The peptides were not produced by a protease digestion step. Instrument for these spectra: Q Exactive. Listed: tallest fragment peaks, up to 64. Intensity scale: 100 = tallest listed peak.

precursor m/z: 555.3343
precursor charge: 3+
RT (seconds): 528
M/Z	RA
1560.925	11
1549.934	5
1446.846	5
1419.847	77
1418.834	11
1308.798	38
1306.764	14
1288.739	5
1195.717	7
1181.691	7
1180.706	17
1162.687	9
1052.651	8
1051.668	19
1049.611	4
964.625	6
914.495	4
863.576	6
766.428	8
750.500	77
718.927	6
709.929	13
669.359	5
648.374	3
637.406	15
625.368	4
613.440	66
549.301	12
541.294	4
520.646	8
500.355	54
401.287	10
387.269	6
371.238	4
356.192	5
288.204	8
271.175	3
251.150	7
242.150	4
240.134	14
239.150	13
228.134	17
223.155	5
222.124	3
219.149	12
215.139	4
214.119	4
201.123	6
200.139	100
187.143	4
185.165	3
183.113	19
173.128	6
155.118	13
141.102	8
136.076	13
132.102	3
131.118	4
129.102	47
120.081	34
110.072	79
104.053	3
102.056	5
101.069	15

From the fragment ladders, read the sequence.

The precursor ion (m/z 555.3343, charge 3+) has a neutral mass of 1662.981 Da.

y ladder, starting at 19.018 for water plus a proton, read from the C-terminus:
y1 132.102: +113.084 = L/I
y2 288.204: +156.102 = R
y3 401.287: +113.083 = L/I
y4 500.355: +99.068 = V
y5 613.440: +113.085 = L/I
y6 750.500: +137.060 = H
y7 863.576: +113.076 = L/I
y8 964.625: +101.049 = T
y9 1051.668: +87.043 = S
y10 1180.706: +129.038 = E
y11 1308.798: +128.092 = K
y13 1549.934: +241.136 = tentatively L/I + Q, order unknown
Between the last y ion and the whole peptide (MH+): 114.05 = N

b ions in order from the N-terminus, measured from a proton (1.007):
b2 228.134: +227.127 = tentatively A + R, or L/I + N, or Q + V, order unknown
b3 356.192: +128.058 = Q
b(n) 914.495: +558.303 = a gap (residues unknown)

The complement of y 1549.934 lies 113.07 from b 228.134: L/I

The match is NIQKESTLHLVLRL (calculated mass 1662.978 Da). Telling L from I takes more than these masses.

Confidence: 0.99
Explained peaks: imm(Q) 101.069, imm(E) 102.056, imm(H) 110.072, y1 132.102, internal TL-CO 187.143, a2 200.139, internal TL 215.139, internal LH-CO 223.155, b2 228.134, internal IQ 242.150, internal LH 251.150, y2-NH3 271.175, y2 288.204, b3 356.192, y3 401.287, y4 500.355, y5 613.440, y12-H2O^2 709.929, y12^2 718.927, y6 750.500, y7 863.576, b8 914.495, y8 964.625, y9 1051.668, y10-H2O 1162.687, y10 1180.706, y11 1308.798, y12-H2O 1418.834, y13 1549.934